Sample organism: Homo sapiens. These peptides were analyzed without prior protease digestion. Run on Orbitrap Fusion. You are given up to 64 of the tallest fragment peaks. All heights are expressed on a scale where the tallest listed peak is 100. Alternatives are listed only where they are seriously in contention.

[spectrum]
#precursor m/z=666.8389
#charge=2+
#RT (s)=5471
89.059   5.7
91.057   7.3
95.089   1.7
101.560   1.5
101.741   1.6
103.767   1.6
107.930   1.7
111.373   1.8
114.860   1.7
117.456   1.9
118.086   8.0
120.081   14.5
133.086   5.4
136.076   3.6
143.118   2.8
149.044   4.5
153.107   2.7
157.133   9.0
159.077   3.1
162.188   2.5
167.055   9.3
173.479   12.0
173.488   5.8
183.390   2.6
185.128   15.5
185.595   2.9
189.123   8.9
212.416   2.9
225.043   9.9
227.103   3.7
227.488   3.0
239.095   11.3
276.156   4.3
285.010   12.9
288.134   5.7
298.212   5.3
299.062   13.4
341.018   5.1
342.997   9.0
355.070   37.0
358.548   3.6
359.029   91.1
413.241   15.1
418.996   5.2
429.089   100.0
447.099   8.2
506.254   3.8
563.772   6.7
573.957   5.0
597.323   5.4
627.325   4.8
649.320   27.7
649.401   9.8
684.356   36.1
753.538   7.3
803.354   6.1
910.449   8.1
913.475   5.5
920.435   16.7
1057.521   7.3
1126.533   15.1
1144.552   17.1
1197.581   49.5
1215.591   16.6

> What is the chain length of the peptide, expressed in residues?
It has 13 residues.

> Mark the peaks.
{"118.086": "y1+", "189.123": "y2+", "276.156": "y3+", "649.320": "y6+", "920.435": "y9+", "185.128": "b2+", "298.212": "b3+", "413.241": "b4+", "597.323": "b6+", "684.356": "b7+", "910.449": "b9+", "1057.521": "b10+", "1144.552": "b11+", "1215.591": "b12+", "1126.533": "b11-H2O+", "1197.581": "b12-H2O+", "157.133": "a2+", "120.081": "immonium F"}

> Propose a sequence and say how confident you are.
ALLDPSSPEFSAV
Estimated probability: 0.99
Competing matches: -

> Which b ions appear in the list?
b2, b3, b4, b6, b7, b9, b10, b11 and b12.

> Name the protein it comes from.
Ephrin type-A receptor 4 (EPHA4, P54764), residues 901 to 913.

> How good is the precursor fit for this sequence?
Compared with the calculated m/z (666.8377), the error amounts to +1.8 ppm.